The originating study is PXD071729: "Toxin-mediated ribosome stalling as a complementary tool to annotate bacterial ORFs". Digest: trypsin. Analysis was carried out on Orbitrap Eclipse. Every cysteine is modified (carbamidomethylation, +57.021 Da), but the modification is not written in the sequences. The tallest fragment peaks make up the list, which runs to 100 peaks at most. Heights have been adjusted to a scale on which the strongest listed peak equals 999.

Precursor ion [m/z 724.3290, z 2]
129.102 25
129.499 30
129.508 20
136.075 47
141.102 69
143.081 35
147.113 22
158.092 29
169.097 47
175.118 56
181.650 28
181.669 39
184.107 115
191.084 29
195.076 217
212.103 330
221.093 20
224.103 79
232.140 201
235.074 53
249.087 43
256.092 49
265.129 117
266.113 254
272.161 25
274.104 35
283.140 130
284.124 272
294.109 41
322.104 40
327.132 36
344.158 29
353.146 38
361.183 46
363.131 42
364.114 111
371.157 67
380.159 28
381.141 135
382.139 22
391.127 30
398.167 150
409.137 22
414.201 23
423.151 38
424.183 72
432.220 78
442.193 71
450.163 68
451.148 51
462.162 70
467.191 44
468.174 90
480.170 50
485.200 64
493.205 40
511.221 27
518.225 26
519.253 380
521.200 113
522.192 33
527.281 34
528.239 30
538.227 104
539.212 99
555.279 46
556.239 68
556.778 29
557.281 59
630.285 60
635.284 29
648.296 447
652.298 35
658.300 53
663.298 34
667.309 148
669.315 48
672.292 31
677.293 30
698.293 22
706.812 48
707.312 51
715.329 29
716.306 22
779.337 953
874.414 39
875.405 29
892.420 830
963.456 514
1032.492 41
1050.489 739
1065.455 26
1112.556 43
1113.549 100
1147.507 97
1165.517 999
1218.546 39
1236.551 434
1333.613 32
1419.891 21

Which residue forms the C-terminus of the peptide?
R, arginine.

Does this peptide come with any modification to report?
No modification to report.

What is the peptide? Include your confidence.
NPADSALMESAEGR, 0.99

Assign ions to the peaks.
- 175.118: y1
- 232.140: y2
- 361.183: y3
- 432.220: y4
- 519.253: y5
- 648.296: y6
- 779.337: y7
- 892.420: y8
- 963.456: y9
- 1050.489: y10
- 1165.517: y11
- 1236.551: y12
- 1333.613: y13
- 667.309: y13++
- 212.103: b2
- 283.140: b3
- 398.167: b4
- 485.200: b5
- 556.239: b6
- 669.315: b7
- 158.092: y1-NH3
- 344.158: y3-NH3
- 630.285: y6-H2O
- 874.414: y8-H2O
- 1147.507: y11-H2O
- 1218.546: y12-H2O
- 658.300: y13-H2O++
- 195.076: b2-NH3
- 265.129: b3-H2O
- 266.113: b3-NH3
- 380.159: b4-H2O
- 381.141: b4-NH3
- 467.191: b5-H2O
- 468.174: b5-NH3
- 538.227: b6-H2O
- 539.212: b6-NH3
- 652.298: b7-NH3
- 184.107: a2
- 528.239: a6
- 715.329: precursor-H2O++
- 141.102: internal PA-CO
- 169.097: internal PA
- 256.092: internal ADS-H2O
- 272.161: internal SAL
- 274.104: internal ADS
- 284.124: internal PAD
- 371.157: internal PADS
- 442.193: internal PADSA
- 555.279: internal PADSAL

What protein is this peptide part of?
N-acetylmuramoyl-L-alanine amidase Rv3717 (Rv3717, I6Y4D2), residues 206 to 219.

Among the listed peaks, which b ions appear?
b2, b3, b4, b5, b6 and b7.